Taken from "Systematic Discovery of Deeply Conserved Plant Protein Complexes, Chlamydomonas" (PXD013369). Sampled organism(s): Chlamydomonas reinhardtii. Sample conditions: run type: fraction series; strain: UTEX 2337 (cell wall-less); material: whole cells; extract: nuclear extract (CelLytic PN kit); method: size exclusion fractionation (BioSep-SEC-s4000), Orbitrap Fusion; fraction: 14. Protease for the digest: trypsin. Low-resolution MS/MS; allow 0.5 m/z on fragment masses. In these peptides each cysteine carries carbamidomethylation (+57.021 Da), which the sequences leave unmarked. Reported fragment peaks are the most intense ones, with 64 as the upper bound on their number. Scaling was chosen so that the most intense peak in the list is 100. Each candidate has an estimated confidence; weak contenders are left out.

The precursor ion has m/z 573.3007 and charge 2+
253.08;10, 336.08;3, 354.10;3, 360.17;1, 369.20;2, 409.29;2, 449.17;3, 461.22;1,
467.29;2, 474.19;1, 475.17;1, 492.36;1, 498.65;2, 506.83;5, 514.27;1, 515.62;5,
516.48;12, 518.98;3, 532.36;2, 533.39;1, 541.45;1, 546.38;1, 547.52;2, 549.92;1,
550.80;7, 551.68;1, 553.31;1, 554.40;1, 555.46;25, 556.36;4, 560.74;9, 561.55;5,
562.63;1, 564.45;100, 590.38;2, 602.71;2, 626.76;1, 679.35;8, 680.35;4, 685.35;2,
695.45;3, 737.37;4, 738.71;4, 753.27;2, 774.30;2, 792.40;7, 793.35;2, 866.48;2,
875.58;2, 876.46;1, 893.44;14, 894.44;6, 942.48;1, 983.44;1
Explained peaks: 253.08: b2; 336.08: b3-H2O; 354.10: b3; 449.17: b4-H2O; 467.29: b4; 506.83: y10-H2O 2+; 532.36: y6; 564.45: parent-H2O 2+; 679.35: y7; 680.35: y7 isotope; 792.40: y8; 793.35: y8 isotope; 893.44: y9; 894.44: y9 isotope
Top hit: DHTIFATGVGK (prob. 99%)
Chemical formula: C51H80N14O16; Error: -0.7 ppm; Intensity explained: 58%; Taxon: Chlamydomonas reinhardtii; Neutral mass: 1144.587 Da; Order not shown by the fragments: D1-H2, A6-K11